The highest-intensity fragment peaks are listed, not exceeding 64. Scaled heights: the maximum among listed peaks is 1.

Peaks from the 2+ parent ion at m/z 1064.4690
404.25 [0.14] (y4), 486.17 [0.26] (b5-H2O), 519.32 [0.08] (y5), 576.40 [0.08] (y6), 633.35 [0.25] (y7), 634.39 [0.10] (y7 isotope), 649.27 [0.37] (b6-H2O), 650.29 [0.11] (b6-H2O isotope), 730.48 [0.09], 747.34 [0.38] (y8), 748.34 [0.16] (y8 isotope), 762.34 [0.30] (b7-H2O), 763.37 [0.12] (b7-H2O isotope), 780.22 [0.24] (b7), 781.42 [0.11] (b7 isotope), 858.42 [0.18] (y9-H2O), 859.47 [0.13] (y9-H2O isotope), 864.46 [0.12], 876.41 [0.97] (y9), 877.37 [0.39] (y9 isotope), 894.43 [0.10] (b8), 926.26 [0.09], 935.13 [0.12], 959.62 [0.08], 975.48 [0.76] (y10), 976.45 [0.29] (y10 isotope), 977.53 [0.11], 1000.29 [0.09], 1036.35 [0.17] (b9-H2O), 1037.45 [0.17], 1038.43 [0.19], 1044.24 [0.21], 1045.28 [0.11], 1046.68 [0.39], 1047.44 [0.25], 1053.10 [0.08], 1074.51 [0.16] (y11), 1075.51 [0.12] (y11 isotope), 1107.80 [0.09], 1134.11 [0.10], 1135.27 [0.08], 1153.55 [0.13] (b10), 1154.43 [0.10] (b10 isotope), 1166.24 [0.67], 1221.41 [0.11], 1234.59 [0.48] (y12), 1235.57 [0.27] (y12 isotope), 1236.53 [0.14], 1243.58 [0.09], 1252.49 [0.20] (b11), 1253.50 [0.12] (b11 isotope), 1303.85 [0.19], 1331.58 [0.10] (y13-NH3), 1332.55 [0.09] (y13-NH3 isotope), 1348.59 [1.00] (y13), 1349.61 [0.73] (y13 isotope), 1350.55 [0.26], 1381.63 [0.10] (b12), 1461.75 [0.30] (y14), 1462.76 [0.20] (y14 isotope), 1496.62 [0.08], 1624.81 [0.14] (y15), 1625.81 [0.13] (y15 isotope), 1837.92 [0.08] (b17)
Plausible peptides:
  EMGADYINC[Carbamidomethyl]VVENGGDLGSK, strong, 95%
Chemical formula: C87H138N24O34S2; Calculated monoisotopic mass: 2126.9249 Da; Error: -0.7 ppm; Measured neutral mass: 2126.923 Da; Order taken from the database: E1-D5, G18-K20

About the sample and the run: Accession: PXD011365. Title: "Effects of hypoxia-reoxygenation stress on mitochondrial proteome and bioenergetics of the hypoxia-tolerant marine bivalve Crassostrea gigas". Taxonomy: Magallana gigas. The sample: material: gill mitochondria; extract: phosphoprotein-enriched mitochondrial proteins. Proteins were cut into peptides with trypsin. Expect fragment mass errors of up to 0.5 m/z.